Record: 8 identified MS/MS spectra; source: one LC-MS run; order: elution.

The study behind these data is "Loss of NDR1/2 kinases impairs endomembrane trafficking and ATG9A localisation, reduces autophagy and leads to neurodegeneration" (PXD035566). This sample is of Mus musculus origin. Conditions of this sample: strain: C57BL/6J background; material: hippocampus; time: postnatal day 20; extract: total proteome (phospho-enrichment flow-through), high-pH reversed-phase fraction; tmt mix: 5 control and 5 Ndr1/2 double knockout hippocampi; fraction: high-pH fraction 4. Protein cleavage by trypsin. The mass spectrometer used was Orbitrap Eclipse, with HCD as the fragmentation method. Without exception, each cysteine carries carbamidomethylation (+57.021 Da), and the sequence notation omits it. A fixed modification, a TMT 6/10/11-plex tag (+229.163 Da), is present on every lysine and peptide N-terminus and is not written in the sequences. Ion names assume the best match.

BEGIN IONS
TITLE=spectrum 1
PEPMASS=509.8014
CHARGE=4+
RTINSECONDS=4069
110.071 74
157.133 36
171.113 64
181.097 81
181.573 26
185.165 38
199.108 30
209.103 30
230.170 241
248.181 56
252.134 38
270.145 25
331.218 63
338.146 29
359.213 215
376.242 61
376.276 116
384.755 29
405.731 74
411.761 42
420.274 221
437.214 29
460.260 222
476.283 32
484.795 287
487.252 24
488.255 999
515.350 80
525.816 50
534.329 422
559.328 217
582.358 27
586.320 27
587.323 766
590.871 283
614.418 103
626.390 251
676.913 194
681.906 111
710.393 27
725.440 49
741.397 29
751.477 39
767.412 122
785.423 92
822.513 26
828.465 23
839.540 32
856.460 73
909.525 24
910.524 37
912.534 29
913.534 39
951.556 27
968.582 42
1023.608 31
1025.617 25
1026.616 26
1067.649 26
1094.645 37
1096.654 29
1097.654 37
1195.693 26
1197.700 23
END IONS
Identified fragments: 376.276 [y1 +K]; 384.755 [y4^2 +HVR]; 839.540 [y5 +A]; 420.274 [y5^2]; 968.582 [y6 +E]; 484.795 [y6^2]; 1067.649 [y7 +V]; 534.329 [y7^2]; 590.871 [y8^2 +L]; 626.390 [y9^2 +A]; 676.913 [y10^2 +T]; 725.440 [y11^2 +P]; 359.213 [b1 +E]; 488.255 [b2 +E]; 587.323 [b3 +V]; 785.423 [b5 +PT]; 856.460 [b6 +A]; 515.350 [y2-NH3]; 614.418 [y3-NH3]; 751.477 [y4-NH3]; 376.242 [y4-NH3^2]; 822.513 [y5-NH3]; 411.761 [y5-NH3^2]; 951.556 [y6-NH3]; 476.283 [y6-NH3^2]; 525.816 [y7-NH3^2]; 582.358 [y8-NH3^2]; 767.412 [b5-H2O]; 331.218 [a1]; 460.260 [a2]; 559.328 [a3]; 828.465 [a6]; 171.113 [int. PT-CO]; 181.097 [int. PT-H2O]; 199.108 [int. PT]; 209.103 [int. AH]; 252.134 [int. PTA-H2O]; 270.145 [int. PTA]; 338.146 [int. EAH]; 437.214 [int. VEAH]; 110.071 [imm(H)]; 230.170 [tag ion]
Top hit: EEVPTALVEAHVRK
Chance of being right: 99%
Also possible: nothing close
Mods: only the fixed ones; Chemical formula: C85[13C]8H156N22[15N]2O26; Explained intensity: 88%

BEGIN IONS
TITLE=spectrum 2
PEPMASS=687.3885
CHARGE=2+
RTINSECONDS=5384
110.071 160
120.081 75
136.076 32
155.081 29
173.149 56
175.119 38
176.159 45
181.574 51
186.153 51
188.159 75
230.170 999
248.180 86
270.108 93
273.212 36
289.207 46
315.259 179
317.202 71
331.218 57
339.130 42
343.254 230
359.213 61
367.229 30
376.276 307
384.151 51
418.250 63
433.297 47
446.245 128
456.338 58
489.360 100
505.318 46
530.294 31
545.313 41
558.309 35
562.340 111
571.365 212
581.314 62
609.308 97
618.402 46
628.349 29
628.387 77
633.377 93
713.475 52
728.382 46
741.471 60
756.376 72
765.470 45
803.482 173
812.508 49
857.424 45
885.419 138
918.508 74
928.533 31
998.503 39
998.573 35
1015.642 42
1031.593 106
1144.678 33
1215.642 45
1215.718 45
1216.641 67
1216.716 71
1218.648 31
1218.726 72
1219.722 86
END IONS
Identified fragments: 376.276 [y1 +K]; 489.360 [y2 +L]; 618.402 [y3 +E]; 765.470 [y4 +F]; 928.533 [y5 +Y]; 317.202 [b1 +S]; 446.245 [b2 +E]; 609.308 [b3 +Y]; 756.376 [b4 +F]; 885.419 [b5 +E]; 998.503 [b6 +L]; 289.207 [a1]; 418.250 [a2]; 581.314 [a3]; 728.382 [a4]; 857.424 [a5]; 120.081 [imm(F)]; 136.076 [imm(Y)]; 230.170 [tag ion]
Top hit: SEYFELK
Chance of being right: 99%
Also possible: nothing close
Mods: only the fixed ones; Chemical formula: C59[13C]8H102N10[15N]2O18; Explained intensity: 43%

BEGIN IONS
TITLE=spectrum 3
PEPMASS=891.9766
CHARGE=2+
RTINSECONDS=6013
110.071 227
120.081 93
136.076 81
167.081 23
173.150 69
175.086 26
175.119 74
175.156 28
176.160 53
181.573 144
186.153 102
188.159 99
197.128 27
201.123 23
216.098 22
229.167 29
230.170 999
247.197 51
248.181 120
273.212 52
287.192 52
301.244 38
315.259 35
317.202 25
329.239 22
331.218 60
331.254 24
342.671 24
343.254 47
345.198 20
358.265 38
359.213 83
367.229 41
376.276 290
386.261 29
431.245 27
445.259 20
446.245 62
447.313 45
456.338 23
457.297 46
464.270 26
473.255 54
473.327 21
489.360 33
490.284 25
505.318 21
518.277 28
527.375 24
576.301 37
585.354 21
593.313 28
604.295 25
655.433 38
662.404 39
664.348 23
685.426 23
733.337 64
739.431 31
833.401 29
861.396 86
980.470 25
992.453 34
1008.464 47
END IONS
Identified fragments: 376.276 [y1 +K]; 447.313 [y2 +A]; 662.404 [y4 +SQ]; 359.213 [b1 +E]; 473.255 [b2 +N]; 604.295 [b3 +M]; 733.337 [b4 +E]; 861.396 [b5 +Q]; 1008.464 [b6 +F]; 358.265 [y1-H2O]; 331.218 [a1]; 445.259 [a2]; 576.301 [a3]; 833.401 [a5]; 980.470 [a6]; 120.081 [imm(F)]; 230.170 [tag ion]
Top hit: ENMEQFISQAK
Chance of being right: 99%
Also possible: nothing close
Mods: only the fixed ones; Chemical formula: C72[13C]8H129N17[15N]2O24S; Explained intensity: 49%

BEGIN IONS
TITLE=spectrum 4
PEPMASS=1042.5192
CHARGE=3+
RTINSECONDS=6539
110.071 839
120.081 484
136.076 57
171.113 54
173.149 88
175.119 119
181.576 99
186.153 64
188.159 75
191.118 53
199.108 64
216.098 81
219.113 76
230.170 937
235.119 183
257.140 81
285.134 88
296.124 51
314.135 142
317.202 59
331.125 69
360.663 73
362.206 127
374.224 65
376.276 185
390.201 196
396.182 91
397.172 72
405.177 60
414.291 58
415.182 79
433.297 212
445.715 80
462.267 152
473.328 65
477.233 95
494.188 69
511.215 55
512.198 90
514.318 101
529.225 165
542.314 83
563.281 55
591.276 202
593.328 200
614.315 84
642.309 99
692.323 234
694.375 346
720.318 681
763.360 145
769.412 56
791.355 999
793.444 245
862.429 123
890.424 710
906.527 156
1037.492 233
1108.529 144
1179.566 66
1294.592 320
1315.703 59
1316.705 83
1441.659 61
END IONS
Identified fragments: 376.276 [y1 +K]; 433.297 [y2 +G]; 593.328 [y3 +C]; 694.375 [y4 +T]; 793.444 [y5 +V]; 906.527 [y6 +I]; 390.201 [b1 +C]; 477.233 [b2 +S]; 591.276 [b3 +N]; 720.318 [b4 +E]; 791.355 [b5 +A]; 890.424 [b6 +V]; 1037.492 [b7 +F]; 1108.529 [b8 +A]; 1179.566 [b9 +A]; 1294.592 [b10 +D]; 1441.659 [b11 +F]; 362.206 [a1]; 563.281 [a3]; 692.323 [a4]; 763.360 [a5]; 862.429 [a6]; 171.113 [int. AV]; 191.118 [int. FA-CO]; 199.108 [int. PT]; 216.098 [int. TN]; 219.113 [int. FA]; 235.119 [int. HP]; 257.140 [int. FH-CO]; 285.134 [int. FH]; 296.124 [int. PTD-H2O]; 314.135 [int. PTD]; 331.125 [int. SNE]; 405.177 [int. FAAD]; 415.182 [int. PTDT]; 529.225 [int. PTDTN]; 642.309 [int. PTDTNI]; 110.071 [imm(H)]; 120.081 [imm(F)]; 230.170 [tag ion]
Top hit: CSNEAVFAADFHPTDTNIIVTCGK
Chance of being right: 99%
Also possible: nothing close
Mods: only the fixed ones; Chemical formula: C130[13C]8H215N33[15N]2O43S2; Explained intensity: 83%

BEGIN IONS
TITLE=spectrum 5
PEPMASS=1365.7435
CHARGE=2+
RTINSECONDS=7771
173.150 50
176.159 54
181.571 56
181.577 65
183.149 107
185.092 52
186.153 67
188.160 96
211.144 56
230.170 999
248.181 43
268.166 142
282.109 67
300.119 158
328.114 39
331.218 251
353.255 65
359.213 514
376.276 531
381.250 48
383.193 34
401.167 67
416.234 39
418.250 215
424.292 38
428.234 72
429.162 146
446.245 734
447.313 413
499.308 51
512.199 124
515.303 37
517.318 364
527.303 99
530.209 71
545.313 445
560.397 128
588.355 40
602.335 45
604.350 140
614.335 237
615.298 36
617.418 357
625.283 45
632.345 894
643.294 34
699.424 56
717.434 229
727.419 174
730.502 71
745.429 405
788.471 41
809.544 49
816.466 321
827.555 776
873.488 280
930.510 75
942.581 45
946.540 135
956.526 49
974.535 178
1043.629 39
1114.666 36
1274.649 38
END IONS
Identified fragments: 376.276 [y1 +K]; 447.313 [y2 +A]; 560.397 [y3 +L]; 617.418 [y4 +G]; 730.502 [y5 +L]; 827.555 [y6 +P]; 942.581 [y7 +D]; 1043.629 [y8 +T]; 1114.666 [y9 +A]; 359.213 [b1 +E]; 446.245 [b2 +S]; 545.313 [b3 +V]; 632.345 [b4 +S]; 745.429 [b5 +L]; 816.466 [b6 +A]; 873.488 [b7 +G]; 974.535 [b8 +T]; 428.234 [b2-H2O]; 527.303 [b3-H2O]; 614.335 [b4-H2O]; 727.419 [b5-H2O]; 956.526 [b8-H2O]; 331.218 [a1]; 418.250 [a2]; 517.318 [a3]; 604.350 [a4]; 717.434 [a5]; 788.471 [a6]; 946.540 [a8]; 183.149 [int. PL-CO]; 185.092 [int. PS]; 211.144 [int. PL]; 268.166 [int. PLG]; 282.109 [int. PSD-H2O]; 300.119 [int. PSD]; 381.250 [int. PLGL]; 383.193 [int. DPLG]; 401.167 [int. TPSD]; 429.162 [int. PSDE]; 530.209 [int. PSDET]; 643.294 [int. PSDETL]; 230.170 [tag ion]
Top hit: ESVSLAGTPSDETLATDPLGLAK
Chance of being right: 99%
Also possible: nothing close
Mods: only the fixed ones; Chemical formula: C113[13C]8H202N26[15N]2O42; Explained intensity: 89%

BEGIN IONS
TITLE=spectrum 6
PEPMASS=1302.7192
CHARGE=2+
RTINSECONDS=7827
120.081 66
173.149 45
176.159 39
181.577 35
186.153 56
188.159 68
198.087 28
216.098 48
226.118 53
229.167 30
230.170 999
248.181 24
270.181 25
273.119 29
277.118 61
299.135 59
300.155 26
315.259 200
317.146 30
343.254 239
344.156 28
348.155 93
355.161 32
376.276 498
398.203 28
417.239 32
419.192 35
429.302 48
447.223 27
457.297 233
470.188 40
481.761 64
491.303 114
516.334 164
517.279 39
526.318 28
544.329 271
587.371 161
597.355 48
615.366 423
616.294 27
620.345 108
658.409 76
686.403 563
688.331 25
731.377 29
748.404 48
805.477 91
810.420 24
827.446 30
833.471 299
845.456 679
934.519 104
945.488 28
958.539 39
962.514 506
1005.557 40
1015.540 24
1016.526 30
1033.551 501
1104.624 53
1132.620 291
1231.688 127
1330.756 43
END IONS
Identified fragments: 376.276 [y1 +K]; 491.303 [y2 +D]; 620.345 [y3 +E]; 748.404 [y4 +Q]; 845.456 [y5 +P]; 958.539 [y6 +I]; 343.254 [b1 +I]; 457.297 [b2 +N]; 544.329 [b3 +S]; 615.366 [b4 +A]; 686.403 [b5 +A]; 833.471 [b6 +F]; 962.514 [b7 +E]; 1033.551 [b8 +A]; 1132.620 [b9 +V]; 1231.688 [b10 +V]; 1330.756 [b11 +V]; 731.377 [y4-NH3]; 827.446 [y5-H2O]; 526.318 [b3-H2O]; 597.355 [b4-H2O]; 945.488 [b7-NH3]; 1015.540 [b8-H2O]; 1016.526 [b8-NH3]; 315.259 [a1]; 429.302 [a2]; 516.334 [a3]; 587.371 [a4]; 658.409 [a5]; 805.477 [a6]; 934.519 [a7]; 1005.557 [a8]; 1104.624 [a9]; 198.087 [int. TN-H2O]; 216.098 [int. TN]; 226.118 [int. PQ]; 270.181 [int. AVV]; 273.119 [int. NSA]; 277.118 [int. FE]; 299.135 [int. TNT-H2O]; 300.155 [int. EAV]; 317.146 [int. TNT]; 344.156 [int. NSAA]; 348.155 [int. AFE]; 355.161 [int. PQE]; 419.192 [int. AAFE]; 447.223 [int. FEAV]; 470.188 [int. PQED]; 120.081 [imm(F)]; 230.170 [tag ion]
Top hit: INSAAFEAVVVTNTIPQEDK
Chance of being right: 99%
Also possible: nothing close
Mods: only the fixed ones; Chemical formula: C110[13C]8H192N26[15N]2O37; Explained intensity: 94%

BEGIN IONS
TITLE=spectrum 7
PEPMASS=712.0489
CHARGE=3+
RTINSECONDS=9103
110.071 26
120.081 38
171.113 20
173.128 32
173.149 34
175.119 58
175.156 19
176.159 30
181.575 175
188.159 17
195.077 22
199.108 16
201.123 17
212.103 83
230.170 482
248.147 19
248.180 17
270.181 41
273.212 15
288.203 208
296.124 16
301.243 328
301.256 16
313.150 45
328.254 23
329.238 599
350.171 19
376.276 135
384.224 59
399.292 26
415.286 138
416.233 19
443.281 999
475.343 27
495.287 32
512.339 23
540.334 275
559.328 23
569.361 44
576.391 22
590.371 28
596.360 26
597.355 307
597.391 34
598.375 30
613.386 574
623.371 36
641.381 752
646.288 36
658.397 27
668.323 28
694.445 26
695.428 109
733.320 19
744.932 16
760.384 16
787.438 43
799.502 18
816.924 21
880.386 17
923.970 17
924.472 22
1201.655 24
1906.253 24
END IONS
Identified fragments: 175.119 [y1 +R]; 288.203 [y2 +L]; 799.502 [y7]; 744.932 [y13^2]; 416.233 [b2 +AD]; 646.288 [b4 +DD]; 733.320 [b5 +S]; 880.386 [b6 +F]; 668.323 [b10^2]; 760.384 [b12^2 +AI]; 816.924 [b13^2 +L]; 923.970 [b15^2 +VD]; 273.212 [a1]; 120.081 [imm(F)]; 230.170 [tag ion]; 924.472 [b15^2 13C]
Top hit: ADDDSFARLDAILVDLR
Chance of being right: 90%
Also possible: nothing close
Mods: only the fixed ones; Chemical formula: C90[13C]4H153N24[15N]O31; Explained intensity: 16%

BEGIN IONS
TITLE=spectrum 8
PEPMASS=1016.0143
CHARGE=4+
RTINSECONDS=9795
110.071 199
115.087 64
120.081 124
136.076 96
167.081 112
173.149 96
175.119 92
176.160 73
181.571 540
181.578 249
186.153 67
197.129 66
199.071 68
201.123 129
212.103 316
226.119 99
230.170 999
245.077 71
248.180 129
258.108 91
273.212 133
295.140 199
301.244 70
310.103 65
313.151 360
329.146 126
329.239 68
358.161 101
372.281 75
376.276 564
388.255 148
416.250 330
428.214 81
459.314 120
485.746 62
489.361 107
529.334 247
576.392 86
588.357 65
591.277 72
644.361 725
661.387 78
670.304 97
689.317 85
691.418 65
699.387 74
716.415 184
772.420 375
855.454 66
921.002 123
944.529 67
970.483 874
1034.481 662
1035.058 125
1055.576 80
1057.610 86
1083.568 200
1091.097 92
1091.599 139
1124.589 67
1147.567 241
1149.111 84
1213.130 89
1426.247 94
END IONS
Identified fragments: 376.276 [y1 +K]; 416.250 [b1 +W]; 529.334 [b2 +L]; 644.361 [b3 +D]; 772.420 [b4 +Q]; 1034.481 [b6 +M(+15.99)D]; 1147.567 [b7 +I]; 459.314 [y2-CH4SO]; 588.357 [y3-CH4SO]; 716.415 [y4-CH4SO]; 944.529 [y6-CH4SO]; 1057.610 [y7-CH4SO]; 855.454 [b5-CH4SO]; 970.483 [b6-CH4SO]; 1083.568 [b7-CH4SO]; 388.255 [a1]; 295.140 [int. PNT-H2O]; 313.151 [int. PNT]; 358.161 [int. LED]; 670.304 [int. PNTLED]; 110.071 [imm(H)]; 120.081 [imm(F)]; 230.170 [tag ion]
Top hit: WLDQM(+15.99)DIPNTLEDLEVVQHRFDILDQEM(+15.99)K
Chance of being right: 90%
Also possible: nothing close
Mods: oxidation on M5 and oxidation on M28; Chemical formula: C173[13C]8H284N42[15N]2O57S2; Explained intensity: 61%